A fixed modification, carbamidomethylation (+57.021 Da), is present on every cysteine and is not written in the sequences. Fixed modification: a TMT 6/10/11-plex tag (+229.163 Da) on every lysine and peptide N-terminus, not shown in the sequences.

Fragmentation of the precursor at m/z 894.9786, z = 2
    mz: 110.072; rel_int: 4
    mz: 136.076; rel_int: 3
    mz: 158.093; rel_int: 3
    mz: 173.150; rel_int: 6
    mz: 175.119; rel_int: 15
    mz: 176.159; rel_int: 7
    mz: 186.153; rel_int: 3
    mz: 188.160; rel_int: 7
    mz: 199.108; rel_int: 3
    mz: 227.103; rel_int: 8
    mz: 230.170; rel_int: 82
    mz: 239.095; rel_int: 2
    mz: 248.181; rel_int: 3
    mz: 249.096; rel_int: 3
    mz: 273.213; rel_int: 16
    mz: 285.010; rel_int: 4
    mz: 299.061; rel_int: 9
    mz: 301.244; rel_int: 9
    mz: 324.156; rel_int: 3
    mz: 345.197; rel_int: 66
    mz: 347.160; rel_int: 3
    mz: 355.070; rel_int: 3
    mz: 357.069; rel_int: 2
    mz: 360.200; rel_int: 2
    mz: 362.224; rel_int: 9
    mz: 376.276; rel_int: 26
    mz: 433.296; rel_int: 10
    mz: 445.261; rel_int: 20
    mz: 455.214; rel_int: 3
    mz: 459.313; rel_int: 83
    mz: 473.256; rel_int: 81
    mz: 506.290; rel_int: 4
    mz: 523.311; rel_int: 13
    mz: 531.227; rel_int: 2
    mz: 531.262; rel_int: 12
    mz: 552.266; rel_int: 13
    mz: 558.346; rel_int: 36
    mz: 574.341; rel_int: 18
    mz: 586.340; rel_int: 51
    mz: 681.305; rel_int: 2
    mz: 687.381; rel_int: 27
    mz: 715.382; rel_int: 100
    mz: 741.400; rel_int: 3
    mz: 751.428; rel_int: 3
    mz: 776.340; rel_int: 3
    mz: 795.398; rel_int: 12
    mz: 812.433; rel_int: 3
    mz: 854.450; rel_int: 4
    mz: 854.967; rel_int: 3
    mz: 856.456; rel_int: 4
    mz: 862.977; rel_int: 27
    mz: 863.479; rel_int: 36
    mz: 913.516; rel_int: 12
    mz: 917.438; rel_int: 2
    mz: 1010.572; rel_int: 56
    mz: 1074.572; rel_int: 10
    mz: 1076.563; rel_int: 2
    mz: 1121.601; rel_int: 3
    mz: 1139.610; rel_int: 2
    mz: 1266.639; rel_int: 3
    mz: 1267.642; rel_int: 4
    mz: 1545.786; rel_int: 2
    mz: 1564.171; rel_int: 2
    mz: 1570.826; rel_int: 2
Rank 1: DQLEPPEIDM(+15.99)K, probability 0.99
Modified residues: oxidation on M10
Calculated monoisotopic mass: 1787.9381 Da
Mass error: +2.5 ppm
Bond coverage: 8 of 10
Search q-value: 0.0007
From protein: Titin (Ttn, A2ASS6)
Position in protein: 28258-28268
Neutral mass: 1787.943 Da
Residues whose order the peaks leave open: P6-E7, I8-D9
Fragment ions:
    mz: 110.072; rel_int: 4; ann: ?
    mz: 136.076; rel_int: 3; ann: ?
    mz: 158.093; rel_int: 3; ann: ?
    mz: 173.150; rel_int: 6; ann: ?
    mz: 175.119; rel_int: 15; ann: ?
    mz: 176.159; rel_int: 7; ann: ?
    mz: 186.153; rel_int: 3; ann: ?
    mz: 188.160; rel_int: 7; ann: ?
    mz: 199.108; rel_int: 3; ann: EP-28 internal
    mz: 227.103; rel_int: 8; ann: EP internal
    mz: 230.170; rel_int: 82; ann: tag ion
    mz: 239.095; rel_int: 2; ann: ?
    mz: 248.181; rel_int: 3; ann: ?
    mz: 249.096; rel_int: 3; ann: ?
    mz: 273.213; rel_int: 16; ann: ?
    mz: 285.010; rel_int: 4; ann: ?
    mz: 299.061; rel_int: 9; ann: ?
    mz: 301.244; rel_int: 9; ann: ?
    mz: 324.156; rel_int: 3; ann: EPP internal
    mz: 345.197; rel_int: 66; ann: b1
    mz: 347.160; rel_int: 3; ann: ?
    mz: 355.070; rel_int: 3; ann: ?
    mz: 357.069; rel_int: 2; ann: ?
    mz: 360.200; rel_int: 2; ann: ?
    mz: 362.224; rel_int: 9; ann: ?
    mz: 376.276; rel_int: 26; ann: y1
    mz: 433.296; rel_int: 10; ann: ?
    mz: 445.261; rel_int: 20; ann: a2
    mz: 455.214; rel_int: 3; ann: PEID internal
    mz: 459.313; rel_int: 83; ann: y2-64
    mz: 473.256; rel_int: 81; ann: b2
    mz: 506.290; rel_int: 4; ann: ?
    mz: 523.311; rel_int: 13; ann: y2
    mz: 531.227; rel_int: 2; ann: ?
    mz: 531.262; rel_int: 12; ann: ?
    mz: 552.266; rel_int: 13; ann: PPEID internal
    mz: 558.346; rel_int: 36; ann: a3
    mz: 574.341; rel_int: 18; ann: y3-64
    mz: 586.340; rel_int: 51; ann: b3
    mz: 681.305; rel_int: 2; ann: ?
    mz: 687.381; rel_int: 27; ann: ?
    mz: 715.382; rel_int: 100; ann: b4
    mz: 741.400; rel_int: 3; ann: ?
    mz: 751.428; rel_int: 3; ann: y4
    mz: 776.340; rel_int: 3; ann: ?
    mz: 795.398; rel_int: 12; ann: ?
    mz: 812.433; rel_int: 3; ann: b5
    mz: 854.450; rel_int: 4; ann: ?
    mz: 854.967; rel_int: 3; ann: ?
    mz: 856.456; rel_int: 4; ann: ?
    mz: 862.977; rel_int: 27; ann: p-64(2+)
    mz: 863.479; rel_int: 36; ann: p-64(2+) isotope
    mz: 913.516; rel_int: 12; ann: y6-64
    mz: 917.438; rel_int: 2; ann: ?
    mz: 1010.572; rel_int: 56; ann: y7-64
    mz: 1074.572; rel_int: 10; ann: y7
    mz: 1076.563; rel_int: 2; ann: ?
    mz: 1121.601; rel_int: 3; ann: ?
    mz: 1139.610; rel_int: 2; ann: y8-64
    mz: 1266.639; rel_int: 3; ann: b9
    mz: 1267.642; rel_int: 4; ann: b9 isotope
    mz: 1545.786; rel_int: 2; ann: ?
    mz: 1564.171; rel_int: 2; ann: ?
    mz: 1570.826; rel_int: 2; ann: ?

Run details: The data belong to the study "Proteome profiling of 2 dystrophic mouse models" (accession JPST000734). Biological source: Mus musculus. Sample details: strain: C57BL/6 background; material: tibialis anterior muscle; health: mixed: healthy and Duchenne muscular dystrophy models; time: 80 weeks of age; multiplexed genotypes: wild type, mdx, mdx52 (3 mice each); fraction: IEF fraction 14. enzyme=trypsin. Spectra were recorded on Q Exactive using HCD fragmentation.